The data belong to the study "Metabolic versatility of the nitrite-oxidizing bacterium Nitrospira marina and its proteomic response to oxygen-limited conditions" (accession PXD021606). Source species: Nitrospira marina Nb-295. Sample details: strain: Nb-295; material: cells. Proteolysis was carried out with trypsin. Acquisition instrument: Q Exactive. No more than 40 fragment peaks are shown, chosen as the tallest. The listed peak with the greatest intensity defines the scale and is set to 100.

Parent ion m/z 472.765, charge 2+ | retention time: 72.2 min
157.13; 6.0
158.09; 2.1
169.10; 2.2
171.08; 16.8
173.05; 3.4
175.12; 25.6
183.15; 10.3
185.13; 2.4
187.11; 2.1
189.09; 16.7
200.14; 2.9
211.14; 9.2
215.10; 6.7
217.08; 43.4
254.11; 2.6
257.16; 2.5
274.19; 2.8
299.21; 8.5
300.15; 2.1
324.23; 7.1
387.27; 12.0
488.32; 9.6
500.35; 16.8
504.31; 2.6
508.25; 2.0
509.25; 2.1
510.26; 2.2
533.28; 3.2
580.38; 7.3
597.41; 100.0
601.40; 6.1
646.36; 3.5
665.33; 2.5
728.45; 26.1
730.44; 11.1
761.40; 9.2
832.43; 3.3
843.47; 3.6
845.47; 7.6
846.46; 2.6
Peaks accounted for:
| m/z | ion |
|---|---|
| 175.12 | y1+ +R |
| 274.19 | y2+ +V |
| 387.27 | y3+ +L |
| 500.35 | y4+ +L |
| 597.41 | y5+ +P |
| 299.21 | y5++ |
| 728.45 | y6+ +M |
| 843.47 | y7+ +D |
| 217.08 | b2+ +TD |
| 158.09 | y1-NH3+ |
| 257.16 | y2-NH3+ |
| 580.38 | y5-NH3+ |
| 189.09 | a2+ |
| 183.15 | int PL-CO |
| 211.14 | int PL |
| 324.23 | int PLL |
Putative IDs:
- TDMPLLVR: 99%
Mods: none
Molecular formula: C41H73N11O12S
Calculated mass: 943.5161 Da
Explained intensity: 72%